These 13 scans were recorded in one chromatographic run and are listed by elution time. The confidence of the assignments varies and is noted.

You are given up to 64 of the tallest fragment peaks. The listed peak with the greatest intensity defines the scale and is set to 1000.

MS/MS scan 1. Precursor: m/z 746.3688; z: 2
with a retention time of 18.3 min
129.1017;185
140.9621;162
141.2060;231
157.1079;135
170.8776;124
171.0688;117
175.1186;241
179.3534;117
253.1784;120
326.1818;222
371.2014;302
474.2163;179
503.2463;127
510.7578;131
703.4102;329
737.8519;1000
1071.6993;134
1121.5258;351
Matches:
* RVDSSYQQGQPAR (60%)
Peak identities:
- y(1)-H2O, 157.11
- y(1), 175.12
- y(3)-NH3, 326.18
- b(3), 371.20
- b(8)-NH3++, 474.22
- parent-NH3++, 737.85
- y(10), 1121.53

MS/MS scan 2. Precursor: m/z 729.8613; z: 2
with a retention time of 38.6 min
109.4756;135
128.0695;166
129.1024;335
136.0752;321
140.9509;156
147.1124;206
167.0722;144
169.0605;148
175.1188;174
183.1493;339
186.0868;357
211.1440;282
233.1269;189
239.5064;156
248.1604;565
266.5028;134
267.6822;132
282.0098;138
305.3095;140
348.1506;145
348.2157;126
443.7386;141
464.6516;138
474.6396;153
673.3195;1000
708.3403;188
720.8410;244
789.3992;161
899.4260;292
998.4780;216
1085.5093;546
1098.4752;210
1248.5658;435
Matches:
* LPYSVEQHAADTK (90%)
Peak identities:
- y(1)-H2O, 129.10
- Y immonium, 136.08
- y(1), 147.11
- a(2), 183.15
- b(2), 211.14
- y(2), 248.16
- y(12)++, 673.32
- y(8), 899.43
- y(9), 998.48
- y(10), 1085.51
- y(11), 1248.57

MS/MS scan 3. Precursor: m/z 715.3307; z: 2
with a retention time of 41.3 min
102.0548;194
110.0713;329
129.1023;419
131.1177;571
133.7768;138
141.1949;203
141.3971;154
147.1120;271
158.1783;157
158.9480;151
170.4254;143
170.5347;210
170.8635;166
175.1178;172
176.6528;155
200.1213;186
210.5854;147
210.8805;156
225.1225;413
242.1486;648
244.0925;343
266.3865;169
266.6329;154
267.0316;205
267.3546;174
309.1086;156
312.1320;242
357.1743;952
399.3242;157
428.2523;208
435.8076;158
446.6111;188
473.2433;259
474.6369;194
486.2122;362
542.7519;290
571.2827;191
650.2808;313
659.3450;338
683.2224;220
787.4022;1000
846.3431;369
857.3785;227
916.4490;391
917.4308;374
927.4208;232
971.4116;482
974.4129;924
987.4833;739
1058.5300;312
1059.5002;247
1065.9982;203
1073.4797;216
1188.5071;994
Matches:
* LQDVGASEC(cam)WHK (90%)
Peak identities:
- E immonium, 102.05
- H immonium, 110.07
- y(1)-H2O, 129.10
- y(1), 147.11
- b(2)-NH3, 225.12
- b(2), 242.15
- b(3), 357.17
- y(11)-NH3++, 650.28
- y(6), 846.34
- y(8), 974.41
- y(9), 1073.48
- y(10), 1188.51
Likely also present: SSHLSSSNGNLAAEGASVNSPR (3+), giving y(1) 175.12, y(4) 473.24, y(6) 659.35, y(8) 787.40, y(9) 916.45, b(10) 971.41, y(10) 987.48

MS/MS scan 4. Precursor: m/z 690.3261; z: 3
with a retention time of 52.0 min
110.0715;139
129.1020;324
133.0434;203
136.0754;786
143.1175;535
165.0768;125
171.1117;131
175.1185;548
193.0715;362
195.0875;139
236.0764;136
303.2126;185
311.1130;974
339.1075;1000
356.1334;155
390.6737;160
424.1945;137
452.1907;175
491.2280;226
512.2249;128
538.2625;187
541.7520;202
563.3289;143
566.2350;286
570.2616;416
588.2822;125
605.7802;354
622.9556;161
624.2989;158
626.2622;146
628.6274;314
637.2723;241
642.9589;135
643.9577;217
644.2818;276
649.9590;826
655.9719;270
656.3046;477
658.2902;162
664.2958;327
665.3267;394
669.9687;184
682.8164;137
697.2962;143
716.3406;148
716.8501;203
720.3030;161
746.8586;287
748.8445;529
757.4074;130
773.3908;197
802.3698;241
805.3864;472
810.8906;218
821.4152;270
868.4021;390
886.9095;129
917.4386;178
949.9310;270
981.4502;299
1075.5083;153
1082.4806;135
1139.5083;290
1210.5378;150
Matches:
* GIYDQYGEEGLKQNGGGQR (90%)
Peak identities:
- Y immonium, 136.08
- a(2), 143.12
- b(2), 171.11
- y(1), 175.12
- y(6), 588.28
- y(13)++, 665.33
- y(7), 716.34
- y(14)++, 746.86
- y(15)-NH3++, 802.37
- y(15)++, 810.89
- y(16)++, 868.40
- y(17)++, 949.93

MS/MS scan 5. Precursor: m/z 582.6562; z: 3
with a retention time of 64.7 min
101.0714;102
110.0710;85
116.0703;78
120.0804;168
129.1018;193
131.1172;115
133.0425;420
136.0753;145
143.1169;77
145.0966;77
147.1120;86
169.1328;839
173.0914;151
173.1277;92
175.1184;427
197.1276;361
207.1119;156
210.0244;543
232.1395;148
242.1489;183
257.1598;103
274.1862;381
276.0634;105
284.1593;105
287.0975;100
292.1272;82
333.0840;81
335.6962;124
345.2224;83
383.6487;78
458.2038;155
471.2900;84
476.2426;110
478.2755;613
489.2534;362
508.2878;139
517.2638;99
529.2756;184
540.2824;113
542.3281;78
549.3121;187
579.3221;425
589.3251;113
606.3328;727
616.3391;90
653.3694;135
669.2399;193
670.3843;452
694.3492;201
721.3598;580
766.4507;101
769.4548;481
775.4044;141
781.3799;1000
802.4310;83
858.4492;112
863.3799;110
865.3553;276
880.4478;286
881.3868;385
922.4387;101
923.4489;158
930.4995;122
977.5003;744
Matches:
* ATGKIAQVPVSDAYLGR (99%)
Peak identities:
- Q immonium, 101.07
- Y immonium, 136.08
- a(2), 145.10
- b(2), 173.09
- y(1), 175.12
- y(2), 232.14
- int PVS, 284.16
- b(7)++, 335.70
- y(3), 345.22
- b(5), 471.29
- y(9)++, 489.25
- y(4), 508.29
- b(6), 542.33
- y(5), 579.32
- b(7), 670.38
- y(6), 694.35
- b(8), 769.45
- y(7), 781.38
- y(8), 880.45
- y(9), 977.50

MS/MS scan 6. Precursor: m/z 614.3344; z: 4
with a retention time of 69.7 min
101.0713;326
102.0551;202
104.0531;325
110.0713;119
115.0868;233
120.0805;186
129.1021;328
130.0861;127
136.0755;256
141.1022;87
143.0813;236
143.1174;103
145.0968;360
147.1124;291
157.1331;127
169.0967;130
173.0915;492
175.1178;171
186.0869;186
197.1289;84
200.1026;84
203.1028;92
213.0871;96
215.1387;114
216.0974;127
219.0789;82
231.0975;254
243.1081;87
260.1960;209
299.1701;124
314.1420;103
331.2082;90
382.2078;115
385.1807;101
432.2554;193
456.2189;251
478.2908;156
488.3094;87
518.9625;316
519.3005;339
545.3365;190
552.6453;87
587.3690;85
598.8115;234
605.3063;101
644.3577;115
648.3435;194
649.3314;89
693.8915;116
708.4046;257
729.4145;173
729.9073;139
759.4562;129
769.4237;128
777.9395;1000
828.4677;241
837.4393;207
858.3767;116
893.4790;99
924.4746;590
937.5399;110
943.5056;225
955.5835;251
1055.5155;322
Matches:
* AAQNAITETPAVNHVNHVVEVIK (99%)
Peak identities:
- Q immonium, 101.07
- E immonium, 102.06
- H immonium, 110.07
- a(2), 115.09
- y(1)-H2O, 129.10
- y(1)-NH3, 130.09
- b(2), 143.08
- y(1), 147.11
- y(2), 260.20
- int NAI, 299.17
- int PAVN, 382.21
- b(4), 385.18
- b(5), 456.22
- y(4), 488.31
- y(14)+++, 518.96
- y(14)+++ M+1, 519.30
- y(15)+++, 552.65
- y(5), 587.37
- y(11)++, 644.36
- y(12)++, 693.89
- y(13)++, 729.41
- y(14)-NH3++, 769.42
- y(14)++, 777.94
- y(15)++, 828.47
- y(8), 937.54
- y(17)++, 943.51
Likely also present: TAMSEYLTGVR (2+), giving b(2) 173.09, y(1) 175.12, y(3) 331.21, y(4) 432.26, y(5) 545.34, y(6) 708.40, y(7) 837.44, y(8) 924.47, y(9) 1055.52

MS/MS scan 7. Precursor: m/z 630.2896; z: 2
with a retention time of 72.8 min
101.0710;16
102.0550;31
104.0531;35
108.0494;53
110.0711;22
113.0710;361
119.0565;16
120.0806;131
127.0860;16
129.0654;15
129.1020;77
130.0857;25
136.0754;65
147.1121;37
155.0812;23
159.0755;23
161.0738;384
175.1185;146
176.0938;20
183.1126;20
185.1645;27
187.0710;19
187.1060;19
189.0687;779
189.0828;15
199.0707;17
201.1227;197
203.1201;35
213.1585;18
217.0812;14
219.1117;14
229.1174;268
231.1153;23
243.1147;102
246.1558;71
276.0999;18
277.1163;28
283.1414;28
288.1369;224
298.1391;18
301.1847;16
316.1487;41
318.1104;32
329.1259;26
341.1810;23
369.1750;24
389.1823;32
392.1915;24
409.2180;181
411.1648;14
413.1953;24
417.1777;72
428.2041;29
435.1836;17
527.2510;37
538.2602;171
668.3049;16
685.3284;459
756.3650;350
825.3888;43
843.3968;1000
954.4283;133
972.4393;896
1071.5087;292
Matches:
* GMVESAFEYAR (99%)
Peak identities:
- E immonium, 102.06
- M immonium, 104.05
- F immonium, 120.08
- Y immonium, 136.08
- int SA, 159.08
- a(2), 161.07
- y(1), 175.12
- b(2), 189.07
- int ES-H2O, 199.07
- int VE-CO, 201.12
- int MV-CO, 203.12
- int ES, 217.08
- int AF, 219.11
- int VE, 229.12
- int MV, 231.12
- y(2), 246.16
- int FE, 277.12
- b(3), 288.14
- int VES-H2O, 298.14
- int VES, 316.15
- a(4), 389.18
- y(3)-NH3, 392.19
- y(3), 409.22
- y(7)-H2O++, 413.20
- b(4), 417.18
- int ESAF, 435.18
- y(9)-H2O++, 527.25
- y(4), 538.26
- y(5)-NH3, 668.30
- y(5), 685.33
- y(6), 756.37
- y(7)-H2O, 825.39
- y(7), 843.40
- y(8)-H2O, 954.43
- y(8), 972.44
- y(9), 1071.51

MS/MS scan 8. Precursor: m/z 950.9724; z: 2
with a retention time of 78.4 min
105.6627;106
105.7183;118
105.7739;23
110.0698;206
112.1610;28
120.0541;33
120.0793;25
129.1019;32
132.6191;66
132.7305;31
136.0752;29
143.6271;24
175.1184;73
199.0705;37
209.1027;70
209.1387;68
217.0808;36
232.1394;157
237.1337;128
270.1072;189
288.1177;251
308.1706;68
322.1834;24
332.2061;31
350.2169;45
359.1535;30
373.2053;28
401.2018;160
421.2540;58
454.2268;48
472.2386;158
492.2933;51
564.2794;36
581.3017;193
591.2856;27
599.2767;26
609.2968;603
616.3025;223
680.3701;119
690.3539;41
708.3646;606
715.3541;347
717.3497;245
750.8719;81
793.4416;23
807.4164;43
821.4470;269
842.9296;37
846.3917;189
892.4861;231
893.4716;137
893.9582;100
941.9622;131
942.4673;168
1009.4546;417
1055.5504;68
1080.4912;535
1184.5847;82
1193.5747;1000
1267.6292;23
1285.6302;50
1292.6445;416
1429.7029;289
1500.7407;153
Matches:
* DTALAHVLAYETPSAEGR (99%)
Peak identities:
- H immonium, 110.07
- Y immonium, 136.08
- y(1), 175.12
- b(2)-H2O, 199.07
- int AH, 209.10
- int HV-CO, 209.14
- b(2), 217.08
- y(2), 232.14
- int HV, 237.13
- b(3)-H2O, 270.11
- b(3), 288.12
- int AHV, 308.17
- int LAH, 322.18
- int HVL, 350.22
- a(4), 373.21
- b(4), 401.20
- int LAHV, 421.25
- b(5)-H2O, 454.23
- b(5), 472.24
- a(6), 581.30
- b(6)-H2O, 591.29
- y(6)-NH3, 599.28
- b(6), 609.30
- y(6), 616.30
- a(7), 680.37
- b(7)-H2O, 690.35
- b(7), 708.36
- y(13)++, 715.35
- y(7), 717.35
- y(14)++, 750.87
- y(15)++, 807.42
- b(8), 821.45
- y(16)++, 842.93
- y(8), 846.39
- b(9), 892.49
- parent-H2O++, 941.96
- parent-H2O++ M+1, 942.47
- y(9), 1009.45
- b(10), 1055.55
- y(10), 1080.49
- b(11), 1184.58
- y(11), 1193.57
- b(12)-H2O, 1267.63
- b(12), 1285.63
- y(12), 1292.64
- y(13), 1429.70
- y(14), 1500.74

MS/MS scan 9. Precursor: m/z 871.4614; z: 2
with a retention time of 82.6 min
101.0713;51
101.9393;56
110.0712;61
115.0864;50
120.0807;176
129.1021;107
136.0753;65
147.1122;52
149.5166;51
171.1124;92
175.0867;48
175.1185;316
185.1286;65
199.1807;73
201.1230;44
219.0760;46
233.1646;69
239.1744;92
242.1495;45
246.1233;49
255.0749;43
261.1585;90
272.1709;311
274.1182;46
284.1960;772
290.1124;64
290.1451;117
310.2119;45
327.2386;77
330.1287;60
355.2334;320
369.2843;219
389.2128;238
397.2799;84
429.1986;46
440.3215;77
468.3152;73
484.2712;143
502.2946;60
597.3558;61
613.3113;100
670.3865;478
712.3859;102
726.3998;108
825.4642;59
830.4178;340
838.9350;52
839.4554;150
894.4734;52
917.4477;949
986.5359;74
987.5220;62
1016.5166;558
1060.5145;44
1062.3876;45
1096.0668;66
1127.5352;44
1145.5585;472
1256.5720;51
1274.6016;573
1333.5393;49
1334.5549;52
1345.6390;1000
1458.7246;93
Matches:
* LGLIAEEVSC(cam)PAIVDR (99%)
Peak identities:
- b(2), 171.11
- y(1), 175.12
- int IA, 185.13
- b(3), 284.20
- y(2), 290.15
- int AEE, 330.13
- int GLIA, 355.23
- a(4), 369.28
- y(3), 389.21
- b(4), 397.28
- int AEEV, 429.20
- a(5), 440.32
- b(5), 468.32
- y(4), 502.29
- b(6), 597.36
- y(6), 670.39
- b(7), 726.40
- b(8), 825.46
- y(7), 830.42
- y(8), 917.45
- y(9), 1016.52
- y(10), 1145.56
- y(11), 1274.60
- y(12), 1345.64
- y(13), 1458.72

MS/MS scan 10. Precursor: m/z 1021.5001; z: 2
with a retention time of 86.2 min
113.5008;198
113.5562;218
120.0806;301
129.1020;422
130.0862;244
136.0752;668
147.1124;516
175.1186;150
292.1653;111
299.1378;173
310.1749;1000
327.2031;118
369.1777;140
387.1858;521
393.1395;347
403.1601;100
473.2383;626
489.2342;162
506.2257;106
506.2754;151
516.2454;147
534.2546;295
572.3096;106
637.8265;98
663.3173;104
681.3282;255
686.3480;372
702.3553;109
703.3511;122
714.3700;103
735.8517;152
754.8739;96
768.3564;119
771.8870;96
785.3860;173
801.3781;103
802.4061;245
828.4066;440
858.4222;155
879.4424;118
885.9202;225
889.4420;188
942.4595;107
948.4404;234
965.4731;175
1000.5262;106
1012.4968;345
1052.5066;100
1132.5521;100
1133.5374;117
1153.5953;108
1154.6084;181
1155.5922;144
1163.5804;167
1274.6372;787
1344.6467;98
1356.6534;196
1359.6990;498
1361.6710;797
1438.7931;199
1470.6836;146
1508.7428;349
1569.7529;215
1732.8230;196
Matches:
* TGLDFFSPTKFDNVYYK (99%)
Peak identities:
- F immonium, 120.08
- y(1)-H2O, 129.10
- y(1)-NH3, 130.09
- Y immonium, 136.08
- y(1), 147.11
- y(2)-H2O, 292.17
- y(2), 310.17
- int PTK, 327.20
- b(4)-H2O, 369.18
- b(4), 387.19
- y(3), 473.24
- b(5)-H2O, 516.25
- b(5), 534.25
- y(4), 572.31
- y(10)++, 637.83
- b(6)-H2O, 663.32
- b(6), 681.33
- y(5), 686.35
- b(13)++, 735.85
- y(12)++, 754.87
- b(7), 768.36
- b(14)++, 785.39
- y(6), 801.38
- y(13)++, 828.41
- y(14)++, 885.92
- y(15)++, 942.46
- y(7), 948.44
- parent-H2O++, 1012.50
- y(10), 1274.64
- y(11)-NH3, 1344.65
- b(12), 1356.65
- y(11), 1361.67
- b(13), 1470.68
- y(12), 1508.74
- b(14), 1569.75
- b(15), 1732.82

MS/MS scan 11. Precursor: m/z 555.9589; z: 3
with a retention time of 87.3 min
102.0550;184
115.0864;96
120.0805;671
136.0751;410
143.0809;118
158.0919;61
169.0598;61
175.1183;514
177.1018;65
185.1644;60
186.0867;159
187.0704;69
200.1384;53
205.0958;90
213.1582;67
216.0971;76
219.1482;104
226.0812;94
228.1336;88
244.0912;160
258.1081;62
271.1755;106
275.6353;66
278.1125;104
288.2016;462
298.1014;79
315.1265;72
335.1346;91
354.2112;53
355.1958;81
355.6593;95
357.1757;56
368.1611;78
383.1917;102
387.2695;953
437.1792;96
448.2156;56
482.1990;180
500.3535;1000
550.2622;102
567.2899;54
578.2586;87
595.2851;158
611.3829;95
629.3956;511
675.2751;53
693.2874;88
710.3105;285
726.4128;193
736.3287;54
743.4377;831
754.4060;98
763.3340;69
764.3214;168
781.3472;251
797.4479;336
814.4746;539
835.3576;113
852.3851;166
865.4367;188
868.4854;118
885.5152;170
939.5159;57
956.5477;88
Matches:
* FGYNLDAAANELVLR (99%)
Peak identities:
- E immonium, 102.06
- int AA-CO, 115.09
- F immonium, 120.08
- Y immonium, 136.08
- int AA, 143.08
- y(1)-NH3, 158.09
- y(1), 175.12
- a(2), 177.10
- int LV-CO, 185.16
- int AN, 186.09
- int DA, 187.07
- int NL-CO, 200.14
- b(2), 205.10
- int LV, 213.16
- int NE-CO, 216.10
- int NE-H2O, 226.08
- int NL, 228.13
- int NE, 244.09
- int DAA, 258.11
- y(2)-NH3, 271.18
- int YN, 278.11
- y(2), 288.20
- int ANE, 315.13
- int GYN, 335.13
- int NEL, 357.18
- b(3), 368.16
- y(3), 387.27
- int GYNL, 448.22
- b(4), 482.20
- y(4), 500.35
- a(5), 567.29
- b(5)-NH3, 578.26
- b(5), 595.29
- y(5)-H2O, 611.38
- y(5), 629.40
- b(6)-NH3, 693.29
- b(6), 710.31
- y(6)-NH3, 726.41
- y(6), 743.44
- b(7)-H2O, 763.33
- b(7)-NH3, 764.32
- b(7), 781.35
- y(7)-NH3, 797.45
- y(7), 814.47
- b(8)-NH3, 835.36
- b(8), 852.39
- y(8)-NH3, 868.49
- y(8), 885.52
- y(9)-NH3, 939.52
- y(9), 956.55

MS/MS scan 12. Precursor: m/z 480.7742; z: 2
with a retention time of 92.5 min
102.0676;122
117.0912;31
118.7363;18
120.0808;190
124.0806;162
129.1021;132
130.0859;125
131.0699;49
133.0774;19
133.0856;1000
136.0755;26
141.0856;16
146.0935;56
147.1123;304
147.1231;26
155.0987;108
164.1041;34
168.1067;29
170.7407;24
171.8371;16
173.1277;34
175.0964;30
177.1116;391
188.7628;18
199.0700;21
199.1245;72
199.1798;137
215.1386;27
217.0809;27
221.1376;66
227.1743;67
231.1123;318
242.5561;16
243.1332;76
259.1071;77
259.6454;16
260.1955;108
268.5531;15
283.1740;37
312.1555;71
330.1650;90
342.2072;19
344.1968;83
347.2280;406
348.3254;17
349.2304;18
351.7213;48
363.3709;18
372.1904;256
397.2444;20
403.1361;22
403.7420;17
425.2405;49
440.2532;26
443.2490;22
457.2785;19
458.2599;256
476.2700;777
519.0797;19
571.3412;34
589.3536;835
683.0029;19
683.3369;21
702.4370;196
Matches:
* (pyro)-QFLLESLK (99%)
Peak identities:
- F immonium, 120.08
- y(1)-H2O, 129.10
- y(1)-NH3, 130.09
- y(1), 147.11
- int ES-H2O, 199.07
- int LL-CO, 199.18
- int LE-CO, 215.14
- int ES, 217.08
- int LL, 227.17
- a(2), 231.11
- int LE, 243.13
- b(2), 259.11
- y(2), 260.20
- int LES-H2O, 312.16
- int LES, 330.17
- a(3), 344.20
- y(3), 347.23
- y(6)++, 351.72
- b(3), 372.19
- int LLES, 443.25
- y(4)-H2O, 458.26
- y(4), 476.27
- y(5)-H2O, 571.34
- y(5), 589.35
- b(6)-H2O, 683.34
- y(6), 702.44

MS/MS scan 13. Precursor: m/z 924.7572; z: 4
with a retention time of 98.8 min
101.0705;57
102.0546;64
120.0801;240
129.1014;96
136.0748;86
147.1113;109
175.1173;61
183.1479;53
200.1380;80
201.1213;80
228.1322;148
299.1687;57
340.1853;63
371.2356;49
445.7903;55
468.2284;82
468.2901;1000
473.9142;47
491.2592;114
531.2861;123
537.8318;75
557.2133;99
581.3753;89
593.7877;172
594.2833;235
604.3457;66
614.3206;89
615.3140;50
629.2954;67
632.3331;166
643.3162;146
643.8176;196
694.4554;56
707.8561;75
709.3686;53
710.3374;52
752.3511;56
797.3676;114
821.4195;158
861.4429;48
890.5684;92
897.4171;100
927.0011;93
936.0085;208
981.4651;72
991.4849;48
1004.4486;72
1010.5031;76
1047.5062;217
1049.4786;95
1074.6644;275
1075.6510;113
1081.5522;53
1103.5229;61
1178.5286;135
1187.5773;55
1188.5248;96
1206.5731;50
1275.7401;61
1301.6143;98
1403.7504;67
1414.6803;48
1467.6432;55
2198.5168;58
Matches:
* QVGFVTPGEGTDLINLAIPLEQGANSPSPVLIPPVR (90%)
Peak identities:
- a(1), 101.07
- E immonium, 102.05
- F immonium, 120.08
- y(1), 175.12
- a(2), 200.14
- int VT, 201.12
- b(2), 228.13
- int NLA, 299.17
- int PLE, 340.19
- y(3), 371.24
- y(8)++, 445.79
- y(4), 468.29
- b(5), 531.29
- y(10)++, 537.83
- int PGEGTD, 557.21
- y(5), 581.38
- b(6)-H2O, 614.32
- b(6)-NH3, 615.31
- b(6), 632.33
- y(6), 694.46
- y(8), 890.57
- y(18)-H2O++, 927.00
- y(18)++, 936.01
- y(10), 1074.66
- b(12), 1188.52
- y(12), 1275.74
- b(13), 1301.61
Likely also present: DGFGDGKDLVVTVMSAMGEEQIC(cam)ALK (3+), giving y(1) 147.11, y(4) 491.26, y(5) 604.35, y(7) 861.44, y(9) 1047.51, b(11) 1103.52, y(13) 1467.64

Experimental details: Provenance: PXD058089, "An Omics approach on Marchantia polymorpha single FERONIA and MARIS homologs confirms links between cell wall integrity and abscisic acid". The biological material was derived from Marchantia polymorpha. Sample conditions: run type: fraction series; material: thallus with rhizoids; pooled conditions: Tak-1, Tak-2, Mpfer-1, Mpmri-1; extract: strong cation exchange fractionation; fraction: SCX fraction 8. Digestion enzyme: trypsin. Run on Q Exactive Plus, fragmented with HCD.